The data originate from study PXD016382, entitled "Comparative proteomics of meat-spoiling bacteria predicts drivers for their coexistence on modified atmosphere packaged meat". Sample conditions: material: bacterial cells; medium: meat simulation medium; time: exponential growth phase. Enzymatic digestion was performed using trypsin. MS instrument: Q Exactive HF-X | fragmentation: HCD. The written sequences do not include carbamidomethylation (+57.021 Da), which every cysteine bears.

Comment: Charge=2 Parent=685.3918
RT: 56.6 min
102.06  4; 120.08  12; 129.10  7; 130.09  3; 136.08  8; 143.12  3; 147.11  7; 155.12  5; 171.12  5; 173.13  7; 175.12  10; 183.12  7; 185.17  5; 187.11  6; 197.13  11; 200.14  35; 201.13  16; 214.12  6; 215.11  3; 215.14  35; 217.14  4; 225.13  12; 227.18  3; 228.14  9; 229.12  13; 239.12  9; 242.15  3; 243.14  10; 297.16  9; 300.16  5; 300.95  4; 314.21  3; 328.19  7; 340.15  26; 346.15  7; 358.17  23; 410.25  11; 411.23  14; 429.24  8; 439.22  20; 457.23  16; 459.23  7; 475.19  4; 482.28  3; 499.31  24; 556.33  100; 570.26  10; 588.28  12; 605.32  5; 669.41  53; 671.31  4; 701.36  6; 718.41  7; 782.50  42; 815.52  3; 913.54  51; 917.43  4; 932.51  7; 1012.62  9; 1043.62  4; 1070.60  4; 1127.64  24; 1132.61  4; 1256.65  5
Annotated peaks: 175.12 [y1]; 499.31 [y4]; 556.33 [y5]; 669.41 [y6]; 782.50 [y7]; 913.54 [y8]; 1012.62 [y9]; 1127.64 [y10]; 243.14 [b2]; 358.17 [b3]; 457.23 [b4]; 588.28 [b5]; 701.36 [b6]; 482.28 [y4-NH3]; 225.13 [b2-H2O]; 340.15 [b3-H2O]; 439.22 [b4-H2O]; 102.06 [a1]; 215.14 [a2]; 429.24 [a4]; 143.12 [int(LG-CO)]; 171.12 [int(LG)]; 200.14 [int(QV-CO)]; 201.13 [int(ID-CO)]; 227.18 [int(LL)]; 228.14 [int(QV)]; 229.12 [int(ID)]; 328.19 [int(IDV)]; 346.15 [int(DVM)]; 459.23 [int(IDVM)]
Suggested sequence: EIDVMLLGPQVR
Assignment confidence: near certain
Other possibilities: none in contention
Precursor mass error: +18.6 ppm
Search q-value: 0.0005
Neutral mass: 1368.769 Da
Stretches of unproven order: E1-I2, P9-V11